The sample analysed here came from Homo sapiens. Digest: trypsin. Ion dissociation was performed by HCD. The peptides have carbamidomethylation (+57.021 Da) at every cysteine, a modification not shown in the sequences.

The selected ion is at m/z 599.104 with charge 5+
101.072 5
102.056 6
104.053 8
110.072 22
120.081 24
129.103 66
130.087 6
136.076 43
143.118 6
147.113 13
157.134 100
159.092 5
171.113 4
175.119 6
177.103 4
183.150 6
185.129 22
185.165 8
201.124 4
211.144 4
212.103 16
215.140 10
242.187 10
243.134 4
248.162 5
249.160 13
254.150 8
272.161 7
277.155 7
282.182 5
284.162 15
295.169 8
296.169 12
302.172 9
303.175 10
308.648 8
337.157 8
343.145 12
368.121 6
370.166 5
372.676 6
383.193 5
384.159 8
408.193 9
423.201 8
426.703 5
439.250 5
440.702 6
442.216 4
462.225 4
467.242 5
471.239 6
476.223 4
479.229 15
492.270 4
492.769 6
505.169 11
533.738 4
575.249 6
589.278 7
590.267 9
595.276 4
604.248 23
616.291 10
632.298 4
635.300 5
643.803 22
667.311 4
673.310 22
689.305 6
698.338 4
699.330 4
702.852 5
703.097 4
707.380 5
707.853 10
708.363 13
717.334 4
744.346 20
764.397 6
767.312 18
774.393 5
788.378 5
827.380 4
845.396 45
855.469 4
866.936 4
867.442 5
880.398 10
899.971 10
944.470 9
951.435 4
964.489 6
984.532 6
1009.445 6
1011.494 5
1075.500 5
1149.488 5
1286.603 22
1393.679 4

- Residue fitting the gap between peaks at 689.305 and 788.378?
  The residue matching the gap of 99.073 is valine (V), residue mass 99.068.

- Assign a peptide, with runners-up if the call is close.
  ALN[Deamidated]DHHVYLEGTLLKPNMVTAGHACTK, probability 99%

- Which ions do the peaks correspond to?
  102.056 = imm. E, 104.053 = imm. M, 110.072 = imm. H, 129.103 = y1-H2O+, 130.087 = y1-NH3+, 136.076 = imm. Y, 147.113 = y1+, 157.134 = a2+, 185.129 = b2+, 201.124 = int VT, 212.103 = int PN, 215.140 = int TL, 242.187 = int LK, 243.134 = int LE, 248.162 = y2+, 249.160 = int YL-CO, 272.161 = a3+, 277.155 = int YL, 308.648 = y5++, 337.157 = y6++, 343.145 = int PNM, 368.121 = int N[Deamidated]DH, 372.676 = y7++, 408.193 = y3+, 423.201 = y8++, 442.216 = int PNMV, 471.239 = int KPNM, 476.223 = b8++, 479.229 = y4+, 595.276 = y11++, 616.291 = y5+, 635.300 = y12-NH3++, 643.803 = y12++, 667.311 = b12-H2O++, 673.310 = y6+, 689.305 = b6+, 699.330 = y13-NH3++, 707.853 = y13++, 744.346 = y7+, 764.397 = y14++, 788.378 = b7+, 827.380 = y8-H2O+, 845.396 = y8+, 899.971 = y17++, 944.470 = y9+, 951.435 = b8+, 964.489 = y18++, 1075.500 = y10+, 1286.603 = y12+

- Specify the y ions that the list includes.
  y1, y2, y3, y4, y5, y6, y7, y8, y9, y10, y11, y12, y13, y14, y17 and y18.

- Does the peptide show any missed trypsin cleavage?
  None.

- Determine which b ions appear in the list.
  b2, b6, b7 and b8.

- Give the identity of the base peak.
  The ion a2+ gives the peak at m/z 157.134; it corresponds to the first 2 residues (AL), charge 1+, minus CO.